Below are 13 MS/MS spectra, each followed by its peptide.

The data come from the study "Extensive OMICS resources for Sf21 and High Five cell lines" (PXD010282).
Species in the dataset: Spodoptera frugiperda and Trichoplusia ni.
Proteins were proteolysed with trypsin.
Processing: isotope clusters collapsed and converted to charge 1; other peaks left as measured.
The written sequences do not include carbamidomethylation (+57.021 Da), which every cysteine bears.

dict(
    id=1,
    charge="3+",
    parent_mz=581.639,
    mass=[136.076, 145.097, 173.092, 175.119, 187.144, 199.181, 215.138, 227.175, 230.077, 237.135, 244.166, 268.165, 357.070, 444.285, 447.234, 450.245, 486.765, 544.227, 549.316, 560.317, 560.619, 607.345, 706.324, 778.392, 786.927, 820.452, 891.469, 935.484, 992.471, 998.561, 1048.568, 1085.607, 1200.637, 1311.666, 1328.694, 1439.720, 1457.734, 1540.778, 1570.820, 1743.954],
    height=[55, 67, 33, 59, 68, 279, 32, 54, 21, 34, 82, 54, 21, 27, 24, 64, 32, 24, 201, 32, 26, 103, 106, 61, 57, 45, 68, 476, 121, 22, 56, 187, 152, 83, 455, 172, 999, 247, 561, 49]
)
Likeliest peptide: ATIEQDILAQEEARR
Estimated confidence: near certain
Formula: C72H123N23O27; Calculated monoisotopic mass: 1741.8959 Da; Observed mass: 1741.895 Da
Identified fragments:
a2	145.097
b2	173.092
y1	175.119
int. TI-CO	187.144
int. IL-CO	199.181
int. TI	215.138
int. IL	227.175
b3-H2O	268.165
y8 2+	486.765
y9	1085.607
y10	1200.637
y11-NH3	1311.666
y11	1328.694
y12-H2O	1439.720
y12	1457.734
y13	1570.820

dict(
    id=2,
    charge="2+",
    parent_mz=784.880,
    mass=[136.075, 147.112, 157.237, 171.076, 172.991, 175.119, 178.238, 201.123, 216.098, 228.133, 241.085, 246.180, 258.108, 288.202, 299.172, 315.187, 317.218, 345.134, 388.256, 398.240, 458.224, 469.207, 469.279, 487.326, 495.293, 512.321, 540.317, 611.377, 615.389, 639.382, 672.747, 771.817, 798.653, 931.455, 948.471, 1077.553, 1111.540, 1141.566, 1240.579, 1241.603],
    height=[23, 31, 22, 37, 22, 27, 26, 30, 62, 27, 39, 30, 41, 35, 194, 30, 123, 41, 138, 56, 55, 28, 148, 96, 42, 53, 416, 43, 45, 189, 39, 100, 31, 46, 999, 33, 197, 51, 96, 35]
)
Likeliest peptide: LSQEYPTFAYHGR
Estimated confidence: very likely
Formula: C72H101N19O21; Calculated monoisotopic mass: 1567.7419 Da; Observed mass: 1567.745 Da
Identified fragments:
Imm-Y	136.075
y1	175.119
b2	201.123
b4	458.224
y8-NH3	931.455
y8	948.471
y9	1111.540
y10	1240.579

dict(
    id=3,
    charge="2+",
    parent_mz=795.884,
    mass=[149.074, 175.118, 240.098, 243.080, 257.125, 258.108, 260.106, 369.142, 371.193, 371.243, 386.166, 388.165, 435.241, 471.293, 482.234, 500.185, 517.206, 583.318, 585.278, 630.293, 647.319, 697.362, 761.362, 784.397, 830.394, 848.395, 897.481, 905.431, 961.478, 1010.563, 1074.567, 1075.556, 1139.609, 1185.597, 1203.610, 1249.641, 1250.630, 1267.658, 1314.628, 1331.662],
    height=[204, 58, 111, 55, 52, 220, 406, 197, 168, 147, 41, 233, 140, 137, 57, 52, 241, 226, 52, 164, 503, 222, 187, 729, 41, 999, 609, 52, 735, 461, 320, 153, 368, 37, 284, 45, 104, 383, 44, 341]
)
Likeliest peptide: MQQELLSNPDM(+15.99)LR
Estimated confidence: near certain
Formula: C65H111N19O23S2; Calculated monoisotopic mass: 1589.7542 Da; Observed mass: 1589.753 Da
Identified fragments:
y1	175.118
int. QE-H2O	240.098
b2-NH3	243.080
int. QQ	257.125
int. QE	258.108
b2	260.106
int. QEL	371.193
y3-CH4SO	371.243
int. QQE	386.166
b3	388.165
y3	435.241
b4-NH3	500.185
b4	517.206
y5-CH4SO	583.318
b5	630.293
y5	647.319
y6-CH4SO	697.362
y6	761.362
y7-CH4SO	784.397
y7	848.395
y8-CH4SO	897.481
y8	961.478
y9-CH4SO	1010.563
y9	1074.567
y10-CH4SO	1139.609
y10-H2O	1185.597
y10	1203.610
y11-CH4SO	1267.658
y11-NH3	1314.628
y11	1331.662

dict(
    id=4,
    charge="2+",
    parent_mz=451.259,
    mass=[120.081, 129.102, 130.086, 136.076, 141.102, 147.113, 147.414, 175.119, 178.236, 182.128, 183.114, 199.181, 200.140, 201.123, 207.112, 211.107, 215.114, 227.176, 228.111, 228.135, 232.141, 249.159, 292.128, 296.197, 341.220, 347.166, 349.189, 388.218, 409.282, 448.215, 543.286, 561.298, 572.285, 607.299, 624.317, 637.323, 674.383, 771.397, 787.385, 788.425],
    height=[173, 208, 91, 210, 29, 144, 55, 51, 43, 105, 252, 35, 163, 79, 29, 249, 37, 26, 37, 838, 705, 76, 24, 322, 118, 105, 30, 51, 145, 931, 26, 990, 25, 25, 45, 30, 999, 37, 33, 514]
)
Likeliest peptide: LNLLTDGR
Estimated confidence: near certain
Formula: C38H68N12O13; Calculated monoisotopic mass: 900.5029 Da; Observed mass: 900.503 Da
Identified fragments:
y1	175.119
int. LL-CO	199.181
a2	200.140
b2-NH3	211.107
y2-NH3	215.114
int. LL	227.176
b2	228.135
y2	232.141
b3	341.220
y3	347.166
y4	448.215
y5-H2O	543.286
y5	561.298
y6	674.383
y7-NH3	771.397
y7	788.425

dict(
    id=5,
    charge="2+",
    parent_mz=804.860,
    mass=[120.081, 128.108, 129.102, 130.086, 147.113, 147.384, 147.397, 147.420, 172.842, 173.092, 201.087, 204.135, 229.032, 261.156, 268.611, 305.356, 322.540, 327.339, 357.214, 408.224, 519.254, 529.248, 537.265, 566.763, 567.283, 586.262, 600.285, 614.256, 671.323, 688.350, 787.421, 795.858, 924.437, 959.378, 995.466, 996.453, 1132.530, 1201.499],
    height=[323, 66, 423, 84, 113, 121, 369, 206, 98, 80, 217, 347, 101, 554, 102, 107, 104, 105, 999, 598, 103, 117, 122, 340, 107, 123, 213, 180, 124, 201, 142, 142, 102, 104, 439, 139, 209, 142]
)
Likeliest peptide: EAFEHACNIEFGGK
Estimated confidence: near certain
Formula: C70H101N19O23S; Calculated monoisotopic mass: 1607.7038 Da; Observed mass: 1607.705 Da
Identified fragments:
Imm-F	120.081
y1-H2O	129.102
y1-NH3	130.086
y1	147.113
a2	173.092
b2	201.087
y2	204.135
y3	261.156
y4	408.224
y5-H2O	519.254
y5	537.265
y10 2+	566.763
a5	586.262
b5	614.256
precursor-H2O 2+	795.858
b8	959.378
y9	995.466
y10	1132.530
b10	1201.499

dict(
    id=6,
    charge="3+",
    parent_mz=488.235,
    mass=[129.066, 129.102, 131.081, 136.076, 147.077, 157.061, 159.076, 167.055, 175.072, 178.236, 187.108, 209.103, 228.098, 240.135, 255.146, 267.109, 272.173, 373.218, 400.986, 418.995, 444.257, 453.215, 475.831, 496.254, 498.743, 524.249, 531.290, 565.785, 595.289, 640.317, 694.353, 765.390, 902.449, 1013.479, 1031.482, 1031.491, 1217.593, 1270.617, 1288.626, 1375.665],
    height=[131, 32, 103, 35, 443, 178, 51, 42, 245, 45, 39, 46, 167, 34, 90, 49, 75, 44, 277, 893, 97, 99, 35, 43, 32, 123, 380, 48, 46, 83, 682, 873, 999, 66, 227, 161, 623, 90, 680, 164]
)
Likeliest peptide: SSASVEHAYSATPR
Estimated confidence: near certain
Formula: C61H95N19O23; Calculated monoisotopic mass: 1461.6848 Da; Observed mass: 1461.683 Da
Identified fragments:
int. SA-CO	131.081
Imm-Y	136.076
a2	147.077
b2-H2O	157.061
int. SA	159.076
b2	175.072
int. SV	187.108
int. HA	209.103
b3-H2O	228.098
y2-NH3	255.146
int. EH	267.109
y2	272.173
y3	373.218
y4	444.257
y5	531.290
y10 2+	565.785
y6	694.353
y7	765.390
y8	902.449
y9-H2O	1013.479
y9	1031.491
y11	1217.593
y12-H2O	1270.617
y12	1288.626
y13	1375.665

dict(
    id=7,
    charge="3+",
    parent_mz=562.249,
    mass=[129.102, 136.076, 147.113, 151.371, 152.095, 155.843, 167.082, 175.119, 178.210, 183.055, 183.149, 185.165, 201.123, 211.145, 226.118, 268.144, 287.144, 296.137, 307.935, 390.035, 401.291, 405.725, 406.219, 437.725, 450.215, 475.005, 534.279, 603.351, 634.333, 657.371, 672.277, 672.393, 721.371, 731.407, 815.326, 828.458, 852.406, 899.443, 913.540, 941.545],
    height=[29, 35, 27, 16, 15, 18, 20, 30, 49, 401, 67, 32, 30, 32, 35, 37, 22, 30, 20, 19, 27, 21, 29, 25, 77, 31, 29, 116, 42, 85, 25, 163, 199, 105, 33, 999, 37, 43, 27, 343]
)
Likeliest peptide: LDGMTADEMSALM(+15.99)QR
Estimated confidence: very likely
Formula: C66H113N19O26S3; Calculated monoisotopic mass: 1683.7266 Da; Observed mass: 1683.725 Da
Identified fragments:
y2 2+	152.095
y1	175.119
a2	201.123
y3	450.215
y5	634.333
y6-CH4SO	657.371
y6	721.371
b8-H2O	815.326
y7	852.406

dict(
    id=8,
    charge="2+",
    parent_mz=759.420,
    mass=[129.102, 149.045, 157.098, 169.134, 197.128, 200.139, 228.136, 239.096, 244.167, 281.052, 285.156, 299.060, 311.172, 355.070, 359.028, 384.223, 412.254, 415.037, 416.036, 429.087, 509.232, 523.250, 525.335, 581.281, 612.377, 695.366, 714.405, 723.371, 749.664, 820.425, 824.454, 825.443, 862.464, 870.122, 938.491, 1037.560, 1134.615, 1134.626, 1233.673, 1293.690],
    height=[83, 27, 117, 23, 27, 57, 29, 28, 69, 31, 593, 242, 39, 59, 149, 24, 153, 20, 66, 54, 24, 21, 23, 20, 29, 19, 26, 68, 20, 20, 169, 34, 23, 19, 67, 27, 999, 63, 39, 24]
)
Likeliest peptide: GVQVPVNPDSLPAPK
Estimated confidence: near certain
Formula: C68H112N18O21; Calculated monoisotopic mass: 1516.8249 Da; Observed mass: 1516.825 Da
Identified fragments:
a2	129.102
b2	157.098
int. VP-CO	169.134
int. VP	197.128
int. VQ-CO	200.139
int. VQ	228.136
y2	244.167
b3	285.156
int. PVN	311.172
b4	384.223
y4	412.254
int. PVNPD	523.250
y5	525.335
y6	612.377
y8	824.454
y9	938.491
y10	1037.560
y11	1134.615
y12	1233.673

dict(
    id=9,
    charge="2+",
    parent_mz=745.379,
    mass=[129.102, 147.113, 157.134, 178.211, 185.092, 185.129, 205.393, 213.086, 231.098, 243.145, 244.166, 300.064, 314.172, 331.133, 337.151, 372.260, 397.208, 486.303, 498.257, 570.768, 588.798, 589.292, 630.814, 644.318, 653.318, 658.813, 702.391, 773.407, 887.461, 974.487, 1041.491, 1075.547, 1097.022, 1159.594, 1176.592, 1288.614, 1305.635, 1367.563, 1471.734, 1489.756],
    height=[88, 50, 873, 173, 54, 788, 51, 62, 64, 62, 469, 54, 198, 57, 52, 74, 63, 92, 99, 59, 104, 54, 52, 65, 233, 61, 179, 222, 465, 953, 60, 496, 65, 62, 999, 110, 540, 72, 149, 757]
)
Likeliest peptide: ALETTSNASENKPK
Estimated confidence: near certain
Formula: C61H104N18O25; Calculated monoisotopic mass: 1488.7420 Da; Observed mass: 1488.743 Da
Identified fragments:
y1-H2O	129.102
y1	147.113
a2	157.134
b2	185.129
int. ET-H2O	213.086
int. ET	231.098
int. NK	243.145
y2	244.166
b3	314.172
y3	372.260
b4-H2O	397.208
y4	486.303
b5-H2O	498.257
y11 2+	588.798
y12-H2O 2+	644.318
y12 2+	653.318
y6	702.391
y7	773.407
y8	887.461
y9	974.487
y10	1075.547
y11	1176.592
y12-NH3	1288.614
y12	1305.635
precursor	1489.756

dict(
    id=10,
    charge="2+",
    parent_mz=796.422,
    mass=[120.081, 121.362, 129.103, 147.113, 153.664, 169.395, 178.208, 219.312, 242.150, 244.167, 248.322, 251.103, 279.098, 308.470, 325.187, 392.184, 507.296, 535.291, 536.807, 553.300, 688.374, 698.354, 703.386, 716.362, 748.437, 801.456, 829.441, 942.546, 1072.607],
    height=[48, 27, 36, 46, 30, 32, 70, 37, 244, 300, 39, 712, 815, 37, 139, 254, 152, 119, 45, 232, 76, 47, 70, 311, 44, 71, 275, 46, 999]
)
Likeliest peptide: DYLQPGGLLDYIPK
Estimated confidence: very likely
Formula: C75H114N16O22; Calculated monoisotopic mass: 1590.8294 Da; Observed mass: 1590.829 Da
Identified fragments:
y1-H2O	129.103
y1	147.113
int. LQ	242.150
y2	244.167
a2	251.103
b2	279.098
int. PGGL	325.187
b3	392.184
y10 2+	536.807
int. PGGLLD	553.300
y6	748.437
y10	1072.607

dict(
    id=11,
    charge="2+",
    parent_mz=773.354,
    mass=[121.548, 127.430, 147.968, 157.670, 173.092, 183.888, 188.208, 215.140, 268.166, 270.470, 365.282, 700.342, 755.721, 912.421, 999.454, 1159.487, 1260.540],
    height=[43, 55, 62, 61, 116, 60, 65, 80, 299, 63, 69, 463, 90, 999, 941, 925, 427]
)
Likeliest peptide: ATLTCSPDFAYGSR
Estimated confidence: very likely
Formula: C66H100N18O23S; Calculated monoisotopic mass: 1544.6929 Da; Observed mass: 1544.693 Da
Identified fragments:
b2	173.092
int. TL	215.140
b3-H2O	268.166
y6	700.342
y8	912.421
y9	999.454
y10	1159.487
y11	1260.540

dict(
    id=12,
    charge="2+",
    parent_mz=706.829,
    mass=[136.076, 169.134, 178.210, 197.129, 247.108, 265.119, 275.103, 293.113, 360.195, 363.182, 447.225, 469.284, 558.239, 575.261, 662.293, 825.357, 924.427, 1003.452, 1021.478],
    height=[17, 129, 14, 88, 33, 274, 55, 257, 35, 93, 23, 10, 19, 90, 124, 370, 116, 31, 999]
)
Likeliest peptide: EYVPVYSPDMGR
Estimated confidence: near certain
Formula: C63H93N15O20S; Calculated monoisotopic mass: 1411.6442 Da; Observed mass: 1411.643 Da
Identified fragments:
Imm-Y	136.076
int. VP-CO	169.134
int. VP	197.129
a2	265.119
b2-H2O	275.103
b2	293.113
int. YVP	360.195
y3	363.182
int. PVYS	447.225
y5-NH3	558.239
y5	575.261
y6	662.293
y7	825.357
y8	924.427
y9	1021.478

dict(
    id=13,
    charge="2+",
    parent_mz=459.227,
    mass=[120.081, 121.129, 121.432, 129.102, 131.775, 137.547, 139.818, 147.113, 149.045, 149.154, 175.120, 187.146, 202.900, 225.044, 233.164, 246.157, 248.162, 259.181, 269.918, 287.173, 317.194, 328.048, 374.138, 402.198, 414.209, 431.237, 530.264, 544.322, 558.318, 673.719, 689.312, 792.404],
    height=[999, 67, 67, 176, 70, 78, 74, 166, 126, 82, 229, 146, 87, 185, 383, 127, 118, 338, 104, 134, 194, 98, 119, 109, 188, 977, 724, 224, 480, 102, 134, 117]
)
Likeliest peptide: (-17.03)-QDFLNAAR
Estimated confidence: near certain
Formula: C40H60N12O13; Calculated monoisotopic mass: 916.4403 Da; Observed mass: 916.439 Da
Identified fragments:
Imm-F	120.081
y1	175.120
y2	246.157
y3	317.194
b3	374.138
y4-NH3	414.209
y4	431.237
y5	544.322